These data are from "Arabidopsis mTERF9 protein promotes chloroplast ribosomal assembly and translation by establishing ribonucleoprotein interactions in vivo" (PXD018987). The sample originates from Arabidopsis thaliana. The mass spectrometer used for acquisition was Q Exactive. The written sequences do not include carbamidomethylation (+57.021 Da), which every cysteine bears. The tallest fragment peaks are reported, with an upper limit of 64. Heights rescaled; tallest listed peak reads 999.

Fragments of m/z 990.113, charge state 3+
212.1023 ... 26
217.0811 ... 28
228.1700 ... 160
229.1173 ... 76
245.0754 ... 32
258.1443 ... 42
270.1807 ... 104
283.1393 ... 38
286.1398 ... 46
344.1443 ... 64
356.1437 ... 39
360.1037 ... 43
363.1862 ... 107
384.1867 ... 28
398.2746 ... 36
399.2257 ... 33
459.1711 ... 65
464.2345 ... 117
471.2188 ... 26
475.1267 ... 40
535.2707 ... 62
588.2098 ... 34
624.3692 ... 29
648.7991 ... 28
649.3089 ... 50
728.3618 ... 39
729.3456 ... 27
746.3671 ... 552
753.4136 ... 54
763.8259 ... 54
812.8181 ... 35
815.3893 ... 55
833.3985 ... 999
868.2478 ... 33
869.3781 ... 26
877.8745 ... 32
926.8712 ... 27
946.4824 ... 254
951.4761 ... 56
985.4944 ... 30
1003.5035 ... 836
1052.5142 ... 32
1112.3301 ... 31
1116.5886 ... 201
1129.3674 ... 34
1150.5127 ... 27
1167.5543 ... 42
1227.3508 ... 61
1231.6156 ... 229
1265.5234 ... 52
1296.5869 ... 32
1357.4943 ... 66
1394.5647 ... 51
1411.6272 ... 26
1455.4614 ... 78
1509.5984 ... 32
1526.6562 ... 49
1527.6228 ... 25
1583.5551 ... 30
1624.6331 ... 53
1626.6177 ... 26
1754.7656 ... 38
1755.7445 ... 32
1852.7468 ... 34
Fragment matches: y3 +SEK at 363.1862 | y4 +T at 464.2345 | y5 +A at 535.2707 | y6 +N at 649.3089 | y7 +P at 746.3671 | y8 +S at 833.3985 | y9 +I at 946.4824 | y10 +G at 1003.5035 | y11 +L at 1116.5886 | y12 +D at 1231.6156 | b3 +GIV at 270.1807 | b4 +K at 398.2746 | b6 +PE at 624.3692 | b7 +E at 753.4136 | b10 +S(+79.97)ET at 1150.5127 | b11 +D at 1265.5234 | b12 +E at 1394.5647 | b13 +D at 1509.5984 | b14 +D at 1624.6331 | b14++ at 812.8181 | b16 +LD at 1852.7468 | b16++ at 926.8712 | y2-H2O at 258.1443 | y7-H2O at 728.3618 | y7-NH3 at 729.3456 | y8-H2O at 815.3893 | y10-H2O at 985.4944 | b9-H3PO4 at 951.4761 | b10-H3PO4 at 1052.5142 | b11-H3PO4 at 1167.5543 | b12-H3PO4 at 1296.5869 | b12-H3PO4++ at 648.7991 | b14-H3PO4 at 1526.6562 | b14-H3PO4++ at 763.8259 | b16-H3PO4 at 1754.7656 | b16-H3PO4++ at 877.8745 | internal-PN at 212.1023 | internal-TD at 217.0811 | internal-VK at 228.1700 | internal-DL at 229.1173 | internal-DE at 245.0754 | internal-PNA at 283.1393 | internal-DLG at 286.1398 | internal-DDL at 344.1443 | internal-PEE at 356.1437 | internal-DED at 360.1037 | internal-PNAT at 384.1867 | internal-LDLG at 399.2257 | internal-DDLD at 459.1711 | internal-PNATS at 471.2188 | internal-DEDD at 475.1267 | b16-H3PO4 isotope at 1755.7445
Putative IDs:
#1 GIVKPEES(+79.97)ETDEDDLDLGISPNATSEK 85%
#2 GIVKPEESET(+79.97)DEDDLDLGISPNATSEK 15%
The doubt is over which residue is modified.
Modified residues: phosphorylation on S8
Molecular formula: C120H195N30O55P
Monoisotopic mass: 2967.3122 Da
Explained intensity: 92%
From protein: Transcription termination factor MTERF9, chloroplastic (MTERF9, Q9FM80)
Residues: 122-148